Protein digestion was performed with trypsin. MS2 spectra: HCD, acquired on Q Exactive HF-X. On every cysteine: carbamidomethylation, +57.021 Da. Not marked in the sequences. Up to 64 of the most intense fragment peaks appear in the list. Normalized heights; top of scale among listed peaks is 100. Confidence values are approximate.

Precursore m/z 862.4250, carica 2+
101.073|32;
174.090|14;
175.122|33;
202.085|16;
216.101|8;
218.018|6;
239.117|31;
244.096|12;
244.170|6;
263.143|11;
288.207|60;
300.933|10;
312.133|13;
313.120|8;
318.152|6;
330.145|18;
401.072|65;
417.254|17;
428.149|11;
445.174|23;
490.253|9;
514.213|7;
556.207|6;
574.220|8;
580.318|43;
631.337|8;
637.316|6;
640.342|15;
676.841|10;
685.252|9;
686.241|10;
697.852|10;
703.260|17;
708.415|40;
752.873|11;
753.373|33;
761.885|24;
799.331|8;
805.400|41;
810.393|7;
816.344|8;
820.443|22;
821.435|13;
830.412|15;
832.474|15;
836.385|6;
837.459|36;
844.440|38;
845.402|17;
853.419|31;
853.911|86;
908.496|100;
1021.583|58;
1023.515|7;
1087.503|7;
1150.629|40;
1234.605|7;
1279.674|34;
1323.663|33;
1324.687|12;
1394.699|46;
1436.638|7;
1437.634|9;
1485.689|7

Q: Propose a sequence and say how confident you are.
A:
- NSQDEEIAEKYELR (prob. 99%)

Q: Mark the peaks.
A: imm. Q at 101.073, a2 at 174.090, y1 at 175.122, b2 at 202.085, SQ internal at 216.101, QD internal at 244.096, y2 at 288.207, b3-H2O at 312.133, b3-NH3 at 313.120, b3 at 330.145, y3 at 417.254, b4-NH3 at 428.149, b4 at 445.174, b5-H2O at 556.207, b5 at 574.220, y4 at 580.318, y10-H2O^2 at 631.337, y10^2 at 640.342, b6-H2O at 685.252, b6-NH3 at 686.241, y11^2 at 697.852, b6 at 703.260, y5 at 708.415, y12-H2O^2 at 752.873, y12-NH3^2 at 753.373, y12^2 at 761.885, y13^2 at 805.400, b7 at 816.344, y6 at 837.459, p-H2O^2 at 853.419, p-NH3^2 at 853.911, y7 at 908.496, y8 at 1021.583, y9 at 1150.629, y10 at 1279.674, y11 at 1394.699, b12 at 1436.638, b12+i at 1437.634

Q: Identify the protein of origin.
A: Peptide deformylase (defB, A0A1D2K9P2, Brochothrix thermosphacta), residues 43 to 56.

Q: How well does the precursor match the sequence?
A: Since the calculated m/z is 862.4103, the error works out to +17.0 ppm.

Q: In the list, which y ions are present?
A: y1, y2, y3, y4, y5, y6, y7, y8, y9, y10, y11, y12 and y13.

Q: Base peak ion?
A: m/z 908.496 is assigned as y7, that is, the last 7 residues (AEKYELR), charge 1+.